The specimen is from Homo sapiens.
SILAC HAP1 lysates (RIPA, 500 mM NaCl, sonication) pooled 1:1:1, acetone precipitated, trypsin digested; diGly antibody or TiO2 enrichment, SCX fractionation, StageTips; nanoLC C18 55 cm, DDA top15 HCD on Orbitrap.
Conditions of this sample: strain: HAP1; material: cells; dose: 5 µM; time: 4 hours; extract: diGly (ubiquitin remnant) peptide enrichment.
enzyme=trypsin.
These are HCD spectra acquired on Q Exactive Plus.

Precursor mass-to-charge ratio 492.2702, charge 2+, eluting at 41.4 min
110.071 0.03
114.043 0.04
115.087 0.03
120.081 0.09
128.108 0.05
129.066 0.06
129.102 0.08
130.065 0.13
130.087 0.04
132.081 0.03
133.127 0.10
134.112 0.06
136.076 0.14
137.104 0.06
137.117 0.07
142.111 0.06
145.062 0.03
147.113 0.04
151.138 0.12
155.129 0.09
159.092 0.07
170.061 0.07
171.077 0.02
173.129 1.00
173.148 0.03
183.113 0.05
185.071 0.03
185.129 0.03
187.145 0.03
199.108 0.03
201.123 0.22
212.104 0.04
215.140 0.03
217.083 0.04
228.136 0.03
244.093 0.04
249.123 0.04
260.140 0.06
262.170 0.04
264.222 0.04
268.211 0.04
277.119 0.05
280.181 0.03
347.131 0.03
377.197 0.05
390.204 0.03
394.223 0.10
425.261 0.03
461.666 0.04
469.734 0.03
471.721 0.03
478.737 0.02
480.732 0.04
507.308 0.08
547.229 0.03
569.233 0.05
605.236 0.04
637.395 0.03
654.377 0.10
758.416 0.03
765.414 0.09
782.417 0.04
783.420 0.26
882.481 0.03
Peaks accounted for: 151.138 is y1 +K[Label:2H(4)]; 280.181 is y2 +E; 394.223 is y3 +N; 507.308 is y4 +L; 654.377 is y5 +F; 783.420 is y6 +E; 882.481 is y7 +V; 201.123 is b2 +TV; 133.127 is y1-H2O; 134.112 is y1-NH3; 262.170 is y2-H2O; 377.197 is y3-NH3; 765.414 is y6-H2O; 183.113 is b2-H2O; 173.129 is a2; 228.136 is int(LN); 244.093 is int(NE); 249.123 is int(EF-CO); 277.119 is int(EF); 390.204 is int(EFL); 120.081 is immonium F
Suggested sequence: TVEFLNEK[Label:2H(4)]
Confidence: very strong, 99%
Chemical formula: C44H66[2H]4N10O15 | Calculated mass: 982.5273 Da | Share of listed intensity explained: 57% | Cleavages seen: 7 of 7 | Protein match: TATA element modulatory factor (TMF1, P82094) | Location: 450-457 | Species: Homo sapiens | Precursor neutral mass: 982.526 Da | Order taken from the database: none